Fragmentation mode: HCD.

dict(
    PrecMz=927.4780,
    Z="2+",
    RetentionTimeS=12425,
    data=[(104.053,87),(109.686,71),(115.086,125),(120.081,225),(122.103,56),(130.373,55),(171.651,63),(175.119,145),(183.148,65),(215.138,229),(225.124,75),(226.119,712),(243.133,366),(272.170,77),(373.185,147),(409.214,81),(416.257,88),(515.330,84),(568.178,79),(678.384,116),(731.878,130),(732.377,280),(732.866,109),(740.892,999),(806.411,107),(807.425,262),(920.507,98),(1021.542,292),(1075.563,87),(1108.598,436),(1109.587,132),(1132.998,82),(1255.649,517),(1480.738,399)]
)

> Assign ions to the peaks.
104.053 M immonium, 120.081 F immonium, 175.119 y1, 215.138 a2, 225.124 b2-H2O, 226.119 int. PQ, 243.133 b2, 373.185 int. PQF, 416.257 y3, 515.330 y4, 678.384 y5, 731.878 y12-H2O^2, 732.377 y12-NH3^2, 740.892 y12^2, 806.411 y13^2, 807.425 y6, 920.507 y7, 1108.598 y9, 1255.649 y10

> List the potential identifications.
ELMPQFSTIEYVIQR (high)

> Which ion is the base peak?
m/z 740.892, ion y12^2, the last 12 residues (PQFSTIEYVIQR), charge 2+.

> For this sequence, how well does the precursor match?
The calculated m/z equals 927.4769; accordingly, the error equals +1.1 ppm.

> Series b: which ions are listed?
b2.

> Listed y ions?
y1, y3, y4, y5, y6, y7, y9, y10, y12 and y13.